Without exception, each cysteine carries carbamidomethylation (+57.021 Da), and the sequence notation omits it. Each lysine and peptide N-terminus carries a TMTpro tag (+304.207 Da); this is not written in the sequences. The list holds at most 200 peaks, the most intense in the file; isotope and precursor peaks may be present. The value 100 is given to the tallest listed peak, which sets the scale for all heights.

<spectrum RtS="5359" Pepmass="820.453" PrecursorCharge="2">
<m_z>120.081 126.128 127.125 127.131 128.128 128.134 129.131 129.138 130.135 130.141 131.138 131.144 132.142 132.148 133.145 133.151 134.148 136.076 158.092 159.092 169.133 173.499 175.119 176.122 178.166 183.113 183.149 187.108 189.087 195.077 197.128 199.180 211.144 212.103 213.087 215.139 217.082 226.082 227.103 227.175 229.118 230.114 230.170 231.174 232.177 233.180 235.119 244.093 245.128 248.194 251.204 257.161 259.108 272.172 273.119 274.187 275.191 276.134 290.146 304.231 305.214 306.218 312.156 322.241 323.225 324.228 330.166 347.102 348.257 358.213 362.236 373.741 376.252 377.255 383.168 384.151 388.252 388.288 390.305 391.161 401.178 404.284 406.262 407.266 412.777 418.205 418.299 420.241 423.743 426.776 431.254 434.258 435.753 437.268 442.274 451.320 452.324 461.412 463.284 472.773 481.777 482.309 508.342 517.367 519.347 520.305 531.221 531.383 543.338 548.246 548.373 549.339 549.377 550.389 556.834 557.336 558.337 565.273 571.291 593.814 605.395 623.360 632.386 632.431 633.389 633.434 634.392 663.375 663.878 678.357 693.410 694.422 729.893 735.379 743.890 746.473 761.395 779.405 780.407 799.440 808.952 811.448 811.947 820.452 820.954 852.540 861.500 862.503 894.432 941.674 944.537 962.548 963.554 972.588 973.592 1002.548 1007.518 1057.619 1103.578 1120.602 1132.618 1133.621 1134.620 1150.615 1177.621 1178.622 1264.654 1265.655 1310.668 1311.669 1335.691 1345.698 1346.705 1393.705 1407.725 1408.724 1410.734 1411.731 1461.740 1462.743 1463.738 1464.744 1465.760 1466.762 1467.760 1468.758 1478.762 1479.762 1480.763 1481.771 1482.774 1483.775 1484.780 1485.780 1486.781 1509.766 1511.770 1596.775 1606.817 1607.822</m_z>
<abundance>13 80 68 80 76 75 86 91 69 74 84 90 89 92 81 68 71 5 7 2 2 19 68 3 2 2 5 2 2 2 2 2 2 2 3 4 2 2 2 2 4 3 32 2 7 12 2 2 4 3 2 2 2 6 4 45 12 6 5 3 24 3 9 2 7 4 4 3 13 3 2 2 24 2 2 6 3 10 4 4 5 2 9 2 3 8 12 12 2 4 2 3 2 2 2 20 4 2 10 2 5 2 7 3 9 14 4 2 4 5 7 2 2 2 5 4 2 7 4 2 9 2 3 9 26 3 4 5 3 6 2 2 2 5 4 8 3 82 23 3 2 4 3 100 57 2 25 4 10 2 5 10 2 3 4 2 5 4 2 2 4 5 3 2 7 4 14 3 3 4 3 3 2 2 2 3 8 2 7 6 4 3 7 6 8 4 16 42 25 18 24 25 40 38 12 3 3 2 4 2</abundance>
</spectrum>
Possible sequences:
* ASGIIDTLFQDR [0.99]
Matched intensity: 71%
Bonds covered: 11 of 11
Observed mass: 1638.891 Da
Fragment annotation:
120.081 → F immonium
126.128 → tag reporter
127.125 → tag reporter
127.131 → tag reporter
128.128 → tag reporter
128.134 → tag reporter
129.131 → tag reporter
129.138 → tag reporter
130.135 → tag reporter
130.141 → tag reporter
131.138 → tag reporter
131.144 → tag reporter
132.142 → tag reporter
132.148 → tag reporter
133.145 → tag reporter
133.151 → tag reporter
134.148 → tag reporter
158.092 → y1-NH3
175.119 → y1
176.122 → y1 M+1
189.087 → DT-CO internal
197.128 → TL-H2O internal
199.180 → II-CO internal
215.139 → TL internal
217.082 → DT internal
227.175 → II internal
229.118 → ID internal
244.093 → QD internal
273.119 → y2-NH3
276.134 → FQ internal
290.146 → y2
305.214 → whole tag
306.218 → whole tag M+1
312.156 → IDT-H2O internal
330.166 → IDT internal
348.257 → a1
376.252 → b1
377.255 → b1 M+1
391.161 → FQD internal
401.178 → y3-NH3
418.205 → y3
463.284 → b2
520.305 → b3
548.246 → y4-NH3
565.273 → y4
605.395 → a4
633.389 → b4
634.392 → b4 M+1
678.357 → y5
746.473 → b5
761.395 → y6-H2O
779.405 → y6
780.407 → y6 M+1
811.448 → prec-H2O++
811.947 → prec-H2O++ M+1
820.452 → prec++
820.954 → prec++ M+1
861.500 → b6
862.503 → b6 M+1
894.432 → y7
944.537 → b7-H2O
962.548 → b7
963.554 → b7 M+1
1007.518 → y8
1057.619 → b8-H2O
1103.578 → y9-NH3
1120.602 → y9
1177.621 → y10
1178.622 → y10 M+1
1264.654 → y11
1265.655 → y11 M+1

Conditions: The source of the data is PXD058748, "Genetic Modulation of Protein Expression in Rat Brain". The sample originates from Rattus norvegicus. Sample details: material: whole brain. The peptides come from proteins digested with trypsin. Spectra were acquired by HCD fragmentation; the instrument was Orbitrap Fusion.